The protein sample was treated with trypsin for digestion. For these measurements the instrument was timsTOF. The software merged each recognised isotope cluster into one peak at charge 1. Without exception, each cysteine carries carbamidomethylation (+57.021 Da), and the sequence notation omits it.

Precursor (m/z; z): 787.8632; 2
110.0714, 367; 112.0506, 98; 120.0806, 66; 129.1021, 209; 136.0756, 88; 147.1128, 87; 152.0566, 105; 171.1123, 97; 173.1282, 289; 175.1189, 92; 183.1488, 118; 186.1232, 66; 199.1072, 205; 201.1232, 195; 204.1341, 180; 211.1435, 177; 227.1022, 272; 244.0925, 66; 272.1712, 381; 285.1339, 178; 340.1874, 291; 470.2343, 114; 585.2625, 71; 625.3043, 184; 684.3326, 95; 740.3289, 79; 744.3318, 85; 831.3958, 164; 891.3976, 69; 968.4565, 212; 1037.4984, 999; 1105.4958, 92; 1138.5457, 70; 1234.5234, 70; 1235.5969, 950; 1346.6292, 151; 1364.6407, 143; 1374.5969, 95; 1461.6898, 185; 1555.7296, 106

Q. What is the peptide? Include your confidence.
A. SLENYHFVDEHGK [confident, 99%]

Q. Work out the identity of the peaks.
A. y_1 147.1128, y_2 204.1341, y_4 470.2343, y_5 585.2625, y_6 684.3326, y_7 831.3958, y_8 968.4565, y_11 1374.5969, b_2 201.1232, b_6 744.3318, b_7 891.3976, b_9 1105.4958, b_10 1234.5234, y_1-18 129.1021, y_2-18 186.1232, a_2 173.1282, Imm-H 110.0714, Imm-F 120.0806, Imm-Y 136.0756